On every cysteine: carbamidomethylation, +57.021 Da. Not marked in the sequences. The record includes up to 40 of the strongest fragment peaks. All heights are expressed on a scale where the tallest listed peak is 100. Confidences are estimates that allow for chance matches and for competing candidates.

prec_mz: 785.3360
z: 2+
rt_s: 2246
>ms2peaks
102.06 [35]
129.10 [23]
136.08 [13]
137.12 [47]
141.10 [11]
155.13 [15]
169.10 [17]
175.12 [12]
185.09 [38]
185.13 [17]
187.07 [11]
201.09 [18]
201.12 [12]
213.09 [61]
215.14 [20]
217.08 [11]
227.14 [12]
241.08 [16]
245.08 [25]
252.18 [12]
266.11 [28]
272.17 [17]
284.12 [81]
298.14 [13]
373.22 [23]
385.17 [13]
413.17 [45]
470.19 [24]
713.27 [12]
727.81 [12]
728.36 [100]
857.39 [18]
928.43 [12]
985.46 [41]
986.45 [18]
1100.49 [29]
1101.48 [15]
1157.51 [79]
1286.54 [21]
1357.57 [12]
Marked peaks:
- 175.12: y1 +R
- 272.17: y2 +P
- 373.22: y3 +T
- 728.36: y6 +PEE
- 857.39: y7 +Q(+0.98)
- 928.43: y8 +A
- 985.46: y9 +G
- 1100.49: y10 +D
- 1157.51: y11 +G
- 1286.54: y12 +E
- 1357.57: y13 +A
- 727.81: y14^2 +P
- 213.09: b2 +DP
- 284.12: b3 +A
- 413.17: b4 +E
- 470.19: b5 +G
- 713.27: b8 +DGA
- 266.11: b3-H2O
- 185.09: a2
- 385.17: a4
- 141.10: PA-CO internal
- 169.10: PA internal
- 187.07: EG internal
- 201.09: AE internal
- 298.14: PAE internal
- 102.06: imm. E
Interpretation: DPAEGDGAQ(+0.98)PEETPR
Confidence in the match: near certain, 99%
Competing matches: none
Molecular formula: C63H96N18O29 | Calculated monoisotopic mass: 1568.6591 Da | Mass error: -1.0 ppm | Share of listed intensity explained: 75% | Bond coverage: 12 of 14 | From protein: Neutral alpha-glucosidase AB (GANAB, Q14697) | Position in protein: 192-206 | Species: Homo sapiens | Neutral mass: 1568.657 Da

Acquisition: Species sampled: Homo sapiens. The sample: material: formalin-fixed paraffin-embedded tumor tissue; clinical group: diffuse large B-cell lymphoma; mixed: patient tumor and super-SILAC cell line standard; extract: tryptic peptides, strong anion exchange fractionation. The protease used was trypsin. The fragmentation method was HCD.